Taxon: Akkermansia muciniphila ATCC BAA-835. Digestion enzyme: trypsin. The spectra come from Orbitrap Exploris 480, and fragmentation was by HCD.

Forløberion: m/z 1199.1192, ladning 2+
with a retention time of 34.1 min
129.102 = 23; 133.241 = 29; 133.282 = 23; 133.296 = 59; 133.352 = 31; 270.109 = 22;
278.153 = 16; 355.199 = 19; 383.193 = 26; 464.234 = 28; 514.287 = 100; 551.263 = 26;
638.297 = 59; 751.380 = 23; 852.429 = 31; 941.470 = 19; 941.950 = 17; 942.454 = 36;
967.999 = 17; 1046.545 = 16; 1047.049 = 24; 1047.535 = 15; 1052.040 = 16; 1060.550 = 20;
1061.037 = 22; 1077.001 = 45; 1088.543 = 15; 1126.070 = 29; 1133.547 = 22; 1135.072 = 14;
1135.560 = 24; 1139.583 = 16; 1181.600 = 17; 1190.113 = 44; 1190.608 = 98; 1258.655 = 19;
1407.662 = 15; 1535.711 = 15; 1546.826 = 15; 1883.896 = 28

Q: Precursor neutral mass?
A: Multiplying (m/z − 1.00728) by 2 gives a neutral mass of 2396.224 Da.

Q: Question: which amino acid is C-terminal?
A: Lysine (K).

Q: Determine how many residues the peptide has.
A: It has 22 residues.

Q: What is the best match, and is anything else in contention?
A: GAQKEAAERFGISTVTISSWMK, probability 0.99

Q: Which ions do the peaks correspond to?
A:
y1-18	129.102
y2	278.153
y3	464.234
y4	551.263
y5	638.297
y6	751.380
y7	852.429
b9	941.470
b20-17^2+	1052.040
b20^2+	1060.550
b10	1088.543
b21^2+	1126.070
y20^2+	1135.072
y10	1139.583
parent-18^2+	1190.113
parent-17^2+	1190.608
b12	1258.655

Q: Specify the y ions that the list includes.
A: y2, y3, y4, y5, y6, y7, y10 and y20.

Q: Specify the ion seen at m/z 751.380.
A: The peak at m/z 751.380 is the ion y6, which here means the last 6 residues (ISSWMK), charge 1+.

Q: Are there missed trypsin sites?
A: The enzyme failed to cut after K4 and R9, giving a count of 2.